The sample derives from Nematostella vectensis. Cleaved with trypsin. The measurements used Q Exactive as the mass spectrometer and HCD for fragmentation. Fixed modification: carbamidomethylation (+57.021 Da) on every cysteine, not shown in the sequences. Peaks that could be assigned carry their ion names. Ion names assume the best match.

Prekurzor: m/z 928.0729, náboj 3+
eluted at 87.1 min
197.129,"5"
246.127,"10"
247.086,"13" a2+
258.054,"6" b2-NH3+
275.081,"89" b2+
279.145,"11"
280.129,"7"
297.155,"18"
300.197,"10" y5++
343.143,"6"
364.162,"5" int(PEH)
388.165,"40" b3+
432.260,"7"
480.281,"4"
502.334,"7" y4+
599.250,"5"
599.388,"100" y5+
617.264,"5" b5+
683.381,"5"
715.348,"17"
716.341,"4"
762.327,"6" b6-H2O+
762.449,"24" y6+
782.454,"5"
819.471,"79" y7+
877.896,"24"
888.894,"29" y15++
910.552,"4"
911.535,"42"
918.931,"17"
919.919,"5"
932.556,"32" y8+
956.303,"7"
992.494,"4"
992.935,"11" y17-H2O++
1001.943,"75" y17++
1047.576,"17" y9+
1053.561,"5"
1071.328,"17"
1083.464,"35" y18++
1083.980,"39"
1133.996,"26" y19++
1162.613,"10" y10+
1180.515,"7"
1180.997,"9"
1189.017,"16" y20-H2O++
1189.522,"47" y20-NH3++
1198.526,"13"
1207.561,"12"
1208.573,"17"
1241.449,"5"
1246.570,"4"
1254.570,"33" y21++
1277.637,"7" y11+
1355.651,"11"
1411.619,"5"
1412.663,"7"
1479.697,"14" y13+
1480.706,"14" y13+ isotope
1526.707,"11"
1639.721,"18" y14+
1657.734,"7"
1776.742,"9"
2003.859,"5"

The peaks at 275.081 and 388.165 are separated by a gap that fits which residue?
The gap equals 113.084 and corresponds to leucine or isoleucine (L/I), which has a residue mass of 113.084.

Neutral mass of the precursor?
The neutral mass is 2781.197 Da, from (m/z − 1.00728) × 3.

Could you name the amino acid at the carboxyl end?
Arginine, symbol R.

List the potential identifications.
NCIQTYPEHCSDDDDLGYPTIIR 99%

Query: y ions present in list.
y4, y5, y6, y7, y8, y9, y10, y11, y13, y14, y15, y17, y18, y19 and y21.

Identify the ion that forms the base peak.
The identity of the m/z 599.388 peak is y5+: the last 5 residues (PTIIR), charge 1+.

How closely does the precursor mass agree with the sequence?
Against the calculated m/z of 928.0743, the error is -1.5 ppm.